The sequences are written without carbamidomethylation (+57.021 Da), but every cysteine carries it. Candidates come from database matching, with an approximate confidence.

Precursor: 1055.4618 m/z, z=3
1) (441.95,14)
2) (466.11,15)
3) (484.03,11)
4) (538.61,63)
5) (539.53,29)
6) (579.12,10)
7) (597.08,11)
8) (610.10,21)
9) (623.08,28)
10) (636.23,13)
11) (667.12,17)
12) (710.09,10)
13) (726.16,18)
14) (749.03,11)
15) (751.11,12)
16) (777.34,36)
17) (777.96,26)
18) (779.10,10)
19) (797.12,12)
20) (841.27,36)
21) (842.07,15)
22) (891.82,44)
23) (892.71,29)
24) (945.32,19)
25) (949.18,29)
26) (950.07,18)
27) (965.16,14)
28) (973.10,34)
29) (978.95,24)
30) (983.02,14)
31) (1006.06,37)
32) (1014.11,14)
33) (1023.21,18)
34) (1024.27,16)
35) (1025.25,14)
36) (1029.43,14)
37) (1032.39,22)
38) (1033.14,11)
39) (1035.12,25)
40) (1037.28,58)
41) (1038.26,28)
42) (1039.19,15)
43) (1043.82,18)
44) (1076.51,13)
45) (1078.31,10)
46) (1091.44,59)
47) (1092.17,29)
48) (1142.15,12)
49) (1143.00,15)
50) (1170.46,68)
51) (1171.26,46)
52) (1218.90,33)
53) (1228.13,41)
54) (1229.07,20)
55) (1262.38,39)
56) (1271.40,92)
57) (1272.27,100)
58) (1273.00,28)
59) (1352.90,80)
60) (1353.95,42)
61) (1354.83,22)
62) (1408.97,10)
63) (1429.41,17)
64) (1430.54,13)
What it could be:
- DDTQYSDGTGNLDTGAGYDAAPDIDHLNPR (99%)
Modifications: none
Formula: C131H194N38O54
Theoretical neutral mass: 3163.3603 Da
Intensity explained: 37%
Cleavages seen: 15 of 29
Precursor neutral mass: 3163.364 Da
Order not fixed by the main ion series: G8-T9, G10-N11, L12-D13, G15-A16, Y18-D19, P22-D25, H26-R30
Marked peaks: 610.10 [y11^2+], 623.08 [b5], 636.23 [y5], 710.09 [b6], 749.03 [y13^2+], 777.34 [y14^2+], 841.27 [y16^2+], 891.82 [y17^2+], 945.32 [y27^3+], 978.95 [y28^3+], 1006.06 [y19^2+], 1076.51 [y9], 1091.44 [y21^2+], 1142.15 [y22^2+ or b23-H2O^2+], 1170.46 [y23^2+], 1228.13 [y24^2+], 1271.40 [y25^2+], 1352.90 [y26^2+]

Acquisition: Proteins were proteolysed with trypsin. Fragmentation = CID. Fragment m/z values are accurate only to about 0.5.